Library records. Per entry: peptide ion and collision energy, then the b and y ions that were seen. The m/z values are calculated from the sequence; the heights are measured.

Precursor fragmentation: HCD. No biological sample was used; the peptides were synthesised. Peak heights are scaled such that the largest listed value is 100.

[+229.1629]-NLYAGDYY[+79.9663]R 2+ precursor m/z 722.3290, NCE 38
175.119	52	y1
344.213	86	b1
418.149	9	y2
457.297	58	b2
581.212	100	y3
620.361	45	b3
691.398	20	b4
696.239	4	y4
748.419	9	b5
753.260	16	y5
824.297	22	y6
863.446	70	b6
987.361	17	y7
1026.509	11	b7
1100.445	10	y8
1269.539	6	b8

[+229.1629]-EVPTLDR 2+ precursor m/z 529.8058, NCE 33
175.119	100	y1
290.146	3	y2
359.213	30	b1
403.230	1	y3
458.281	40	b2
504.278	1	y4
555.334	1	b3
601.330	16	y5
656.382	13	b4
700.399	10	y6
769.466	6	b5
884.493	25	b6

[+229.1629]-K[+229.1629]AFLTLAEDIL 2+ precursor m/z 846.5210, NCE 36
245.186	3	y2
510.336	35	b5²⁺
566.878	30	b6²⁺
587.428	3	b1
602.397	27	b7²⁺
658.465	3	b2
666.918	16	b8²⁺
724.432	100	b9²⁺
780.974	3	b10²⁺
805.534	4	b3
918.618	6	b4
1019.665	6	b5
1132.749	2	b6
1203.786	2	b7
1332.829	1	b8
1447.856	5	b9

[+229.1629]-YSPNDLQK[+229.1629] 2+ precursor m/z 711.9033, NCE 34
376.276	68	y1
393.234	100	b1
472.274	6	y6²⁺
480.266	85	b2
504.334	33	y2
515.790	5	y7²⁺
617.418	86	y3
691.361	6	b4
732.445	9	y4
806.388	63	b5
846.488	5	y5
919.472	9	b6
943.541	40	y6
1030.573	29	y7
1047.531	8	b7

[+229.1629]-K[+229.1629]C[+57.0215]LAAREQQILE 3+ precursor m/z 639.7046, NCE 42
148.060	100	y1
261.145	55	y2
294.218	33	b1²⁺
374.229	55	y3
430.775	50	b3²⁺
466.294	90	b4²⁺
501.812	65	b5²⁺
579.863	12	b6²⁺
587.428	19	b1
644.384	54	b7²⁺
708.413	51	b8²⁺
747.459	7	b2
772.443	48	b9²⁺
828.985	6	b10²⁺
915.489	5	y7
931.580	6	b4
1002.617	7	b5
1057.564	10	y9
1170.648	6	y10
1330.678	8	y11

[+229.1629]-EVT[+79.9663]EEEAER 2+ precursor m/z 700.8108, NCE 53
175.119	100	y1
304.162	8	y2
359.213	79	b1
375.199	24	y3
458.281	21	b2
504.241	11	y4
633.284	8	y5
762.326	3	y6

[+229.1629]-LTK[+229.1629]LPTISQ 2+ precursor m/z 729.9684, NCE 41
147.076	12	y1
234.108	18	y2
343.254	31	b1
444.302	16	b2
457.826	82	b4²⁺
506.352	7	b5²⁺
545.293	10	y5
556.876	100	b6²⁺
613.418	24	b7²⁺
656.934	13	b8²⁺
658.377	2	y6
801.560	31	b3
914.644	24	b4
1015.635	4	y7
1112.744	9	b6
1116.683	7	y8

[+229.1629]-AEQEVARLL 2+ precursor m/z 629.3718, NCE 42
132.102	4	y1
245.186	13	y2
301.207	28	b1
401.287	8	y3
430.250	38	b2
472.324	9	y4
507.283	30	b7²⁺
558.308	40	b3
563.825	2	b8²⁺
571.393	22	y5
687.351	100	b4
700.435	6	y6
786.419	33	b5
828.494	16	y7
857.457	20	b6
957.536	10	y8

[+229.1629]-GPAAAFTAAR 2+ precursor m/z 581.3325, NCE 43
175.119	100	y1
246.156	10	y2
287.192	39	b1
317.193	10	y3
384.244	4	b2
418.241	9	y4
455.282	29	b3
526.319	74	b4
565.309	7	y5
597.356	99	b5
636.346	8	y6
707.383	9	y7
744.424	25	b6
778.421	7	y8
845.472	12	b7
875.473	15	y9
916.509	5	b8

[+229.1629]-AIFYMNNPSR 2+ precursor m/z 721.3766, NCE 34
175.119	52	y1
301.207	100	b1
359.204	24	y3
414.291	82	b2
473.247	9	y4
561.360	63	b3
587.290	7	y5
718.330	21	y6
724.423	58	b4
855.464	48	b5
881.393	46	y7
969.507	40	b6
1028.462	94	y8
1083.549	64	b7
1141.546	60	y9

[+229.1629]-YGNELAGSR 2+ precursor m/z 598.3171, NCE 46
175.119	75	y1
262.151	9	y2
319.172	11	y3
390.210	16	y4
393.234	20	b1
450.255	18	b2
503.294	29	y5
564.298	57	b3
632.336	7	y6
693.341	100	b4
746.379	5	y7
803.401	18	y8
806.425	21	b5
877.462	5	b6
934.483	3	b7

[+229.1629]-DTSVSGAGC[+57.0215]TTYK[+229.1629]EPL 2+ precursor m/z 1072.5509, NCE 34
132.102	3	y1
229.155	10	y2
345.197	36	b1
446.245	16	b2
533.277	44	b3
632.345	34	b4
715.455	20	y4
719.377	22	b5
776.399	17	b6
847.436	23	b7
878.518	13	y5
893.956	48	b13²⁺
904.457	10	b8
958.477	100	b14²⁺
979.566	7	y6
1007.004	8	b15²⁺
1064.488	8	b9
1080.614	6	y7
1165.536	5	b10
1266.583	8	b11
1297.666	10	y9
1425.724	9	y11
1429.647	7	b12
1512.757	15	y12

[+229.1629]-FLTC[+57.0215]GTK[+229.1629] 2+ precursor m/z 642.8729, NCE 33
376.276	47	y1
377.239	100	b1
477.323	13	y2
490.323	54	b2
534.345	36	y3
591.370	32	b3
694.376	43	y4
751.401	15	b4
795.423	57	y5
808.422	7	b5
908.507	43	y6